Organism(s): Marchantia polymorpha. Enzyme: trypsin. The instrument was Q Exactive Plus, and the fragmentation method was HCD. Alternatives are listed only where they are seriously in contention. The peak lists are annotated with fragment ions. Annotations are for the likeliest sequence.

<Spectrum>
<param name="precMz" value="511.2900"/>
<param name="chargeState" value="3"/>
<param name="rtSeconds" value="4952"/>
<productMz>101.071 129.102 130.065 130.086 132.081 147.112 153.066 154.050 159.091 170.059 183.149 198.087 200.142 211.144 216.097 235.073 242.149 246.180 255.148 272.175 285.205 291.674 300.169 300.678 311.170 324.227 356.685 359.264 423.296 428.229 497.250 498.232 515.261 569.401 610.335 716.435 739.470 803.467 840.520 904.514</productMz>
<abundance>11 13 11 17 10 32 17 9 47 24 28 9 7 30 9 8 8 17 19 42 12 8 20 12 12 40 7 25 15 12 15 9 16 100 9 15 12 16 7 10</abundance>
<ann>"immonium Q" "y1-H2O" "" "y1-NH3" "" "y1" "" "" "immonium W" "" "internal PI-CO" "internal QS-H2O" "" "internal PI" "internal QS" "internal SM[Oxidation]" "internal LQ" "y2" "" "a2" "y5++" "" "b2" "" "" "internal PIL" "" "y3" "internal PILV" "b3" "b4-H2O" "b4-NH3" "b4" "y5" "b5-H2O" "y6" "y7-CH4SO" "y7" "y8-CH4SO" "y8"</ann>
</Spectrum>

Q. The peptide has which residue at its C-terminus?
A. Lysine (K).

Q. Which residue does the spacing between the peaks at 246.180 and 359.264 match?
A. The step is 113.084; leucine or isoleucine (L/I) has residue mass 113.084 and matches it.

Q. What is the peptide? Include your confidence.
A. WLQSITSM[Oxidation]PILVK
Confidence in the match: 99%

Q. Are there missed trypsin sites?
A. Zero missed sites.

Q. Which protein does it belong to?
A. (S)-2-hydroxy-acid oxidase (Mp_1g01210, A0AAF6AK88), residues 223 to 235 (other genes whose proteins hold it: 1).

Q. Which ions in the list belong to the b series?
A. b2, b3 and b4.